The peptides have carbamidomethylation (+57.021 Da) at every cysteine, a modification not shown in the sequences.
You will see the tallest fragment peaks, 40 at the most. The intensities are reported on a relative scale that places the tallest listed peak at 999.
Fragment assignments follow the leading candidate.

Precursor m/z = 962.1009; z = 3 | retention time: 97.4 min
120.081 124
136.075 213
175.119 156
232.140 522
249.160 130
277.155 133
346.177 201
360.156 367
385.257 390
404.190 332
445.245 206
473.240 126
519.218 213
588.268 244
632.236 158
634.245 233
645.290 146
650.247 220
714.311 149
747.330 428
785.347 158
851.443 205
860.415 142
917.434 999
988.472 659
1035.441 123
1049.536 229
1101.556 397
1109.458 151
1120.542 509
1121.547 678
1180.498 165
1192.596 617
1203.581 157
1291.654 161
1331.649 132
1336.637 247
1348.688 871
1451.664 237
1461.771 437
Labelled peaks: y_1 +R (175.119), y_2 +G (232.140), y_4 +GN[+0.9840] (404.190), y_5 +D (519.218), y_6 +D (634.245), y_7 +I (747.330), y_8 +I (860.415), y_9 +G (917.434), y_10 +A (988.472), y_11 +L (1101.556), b_6 (650.247), b_10 (1109.458), b_11 +A (1180.498), b_6-H2O (632.236), imm(F) (120.081)
Best hit: M[+15.9949]QGSETPNTFAQSSSDVLAGIIDDGN[+0.9840]GR
Chance of being right: 0.90
Not ruled out: nothing close
Modifications: oxidation on M1 and deamidation on N26 | Molecular formula: C117H186N34O49S | Theoretical neutral mass: 2883.2829 Da | Mass error: -0.7 ppm | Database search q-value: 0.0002 | Protein match: Protein SUPPRESSOR OF QUENCHING 1 (KIW84_030628, A0A9D4XT53) | Location: 300-327 | Neutral mass: 2883.281 Da | Residues whose order the peaks leave open: M1-T6, P7-F10, Q12-V17, G25-N26

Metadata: The sample comes from Lathyrus oleraceus. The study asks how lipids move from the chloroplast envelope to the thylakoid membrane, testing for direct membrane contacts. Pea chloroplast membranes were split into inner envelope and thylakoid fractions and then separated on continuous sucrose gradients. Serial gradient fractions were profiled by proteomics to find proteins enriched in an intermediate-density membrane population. Conditions of this sample: material: chloroplast membrane fraction; extract: sucrose gradient membrane fraction, in-gel tryptic digest. For digestion, trypsin was used. Spectra from Orbitrap Eclipse.